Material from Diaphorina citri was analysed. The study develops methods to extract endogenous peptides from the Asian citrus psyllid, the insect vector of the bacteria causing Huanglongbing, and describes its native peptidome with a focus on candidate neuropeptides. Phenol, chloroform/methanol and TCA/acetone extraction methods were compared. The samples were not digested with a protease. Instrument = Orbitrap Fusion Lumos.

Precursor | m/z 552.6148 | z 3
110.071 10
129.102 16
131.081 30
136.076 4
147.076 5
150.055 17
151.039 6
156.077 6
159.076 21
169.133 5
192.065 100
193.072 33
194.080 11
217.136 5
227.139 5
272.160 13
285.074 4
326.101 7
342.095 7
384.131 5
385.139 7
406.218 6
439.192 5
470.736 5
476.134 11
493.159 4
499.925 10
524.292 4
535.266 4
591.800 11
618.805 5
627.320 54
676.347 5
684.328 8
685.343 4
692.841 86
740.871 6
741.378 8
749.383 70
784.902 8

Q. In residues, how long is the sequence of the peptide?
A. 14 amino acid residues.

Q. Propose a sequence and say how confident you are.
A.
1. SALMALEERRQSHQ	confident, 99%

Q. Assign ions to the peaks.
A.
- immonium H, 110.07
- a2, 131.08
- y1, 147.08
- b2, 159.08
- b3, 272.16
- y6 2+, 406.22
- y7 2+, 470.74
- y12 3+, 499.93
- y9 2+, 591.80
- y10-NH3 2+, 618.81
- y10 2+, 627.32
- y11-NH3 2+, 684.33
- y11 2+, 692.84
- y12-NH3 2+, 740.87
- y12-NH3 2+ iso1, 741.38
- y12 2+, 749.38
- y13 2+, 784.90